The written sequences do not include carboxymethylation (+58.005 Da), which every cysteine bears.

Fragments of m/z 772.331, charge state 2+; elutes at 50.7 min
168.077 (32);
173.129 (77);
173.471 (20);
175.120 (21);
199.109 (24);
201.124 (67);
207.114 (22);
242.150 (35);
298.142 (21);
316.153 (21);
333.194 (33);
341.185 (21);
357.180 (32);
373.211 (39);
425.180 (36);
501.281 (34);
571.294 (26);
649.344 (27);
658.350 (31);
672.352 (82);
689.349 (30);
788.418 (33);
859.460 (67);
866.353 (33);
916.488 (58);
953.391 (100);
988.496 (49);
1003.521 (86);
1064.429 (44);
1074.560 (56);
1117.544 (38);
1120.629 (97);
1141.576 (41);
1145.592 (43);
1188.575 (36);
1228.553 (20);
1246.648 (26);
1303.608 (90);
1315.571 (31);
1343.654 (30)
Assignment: EVSFQSTDDSDWK
Estimated confidence: highly likely, 90%
PTMs: none
Neutral mass: 1542.647 Da
Annotated peaks: [(953.39, "y8"), (201.12, "a2"), (1064.43, "y9-NH3"), (333.19, "y2"), (866.35, "y7"), (298.14, "b3-H2O"), (316.15, "b3")]

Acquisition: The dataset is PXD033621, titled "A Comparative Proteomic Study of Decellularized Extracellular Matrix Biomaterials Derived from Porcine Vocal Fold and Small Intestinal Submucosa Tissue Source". Species sampled: Sus scrofa. Protein cleavage by trypsin. MS/MS acquired on Orbitrap Fusion.